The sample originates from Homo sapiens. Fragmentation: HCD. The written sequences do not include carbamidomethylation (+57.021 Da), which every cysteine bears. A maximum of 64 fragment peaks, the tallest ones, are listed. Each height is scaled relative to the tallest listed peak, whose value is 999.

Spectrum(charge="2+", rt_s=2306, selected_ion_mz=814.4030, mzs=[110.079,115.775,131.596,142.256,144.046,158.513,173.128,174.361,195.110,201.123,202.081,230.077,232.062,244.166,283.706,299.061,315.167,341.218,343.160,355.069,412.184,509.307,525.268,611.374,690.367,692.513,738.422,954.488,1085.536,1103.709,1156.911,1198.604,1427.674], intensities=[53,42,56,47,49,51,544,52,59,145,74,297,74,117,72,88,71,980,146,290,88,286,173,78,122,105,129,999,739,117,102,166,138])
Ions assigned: 244.166 y2 +PK, 341.218 y3 +P, 509.307 y5 +PA, 738.422 y7 +QT, 954.488 y9 +SE, 1085.536 y10 +M, 1198.604 y11 +L, 1427.674 y13 +NN(+0.98), 201.123 b2 +SI, 315.167 b3 +N, 412.184 b4-H2O, 525.268 b5-H2O, 173.128 a2, 202.081 int NN(+0.98)-CO, 230.077 int NN(+0.98), 343.160 int INN(+0.98)
Ranking: {"SINN(+0.98)LMSEQTPAPPK": "good, 95%", "SIN(+0.98)NLMSEQTPAPPK": "speculative, 5%"}
Mods: deamidation on N4
Precursor error: -0.5 ppm
Bonds covered: 9 of 14
Source protein: Hepatocyte nuclear factor 3-gamma (FOXA3, P55318)
Residues: 305-319
Species: Homo sapiens
Precursor neutral mass: 1626.791 Da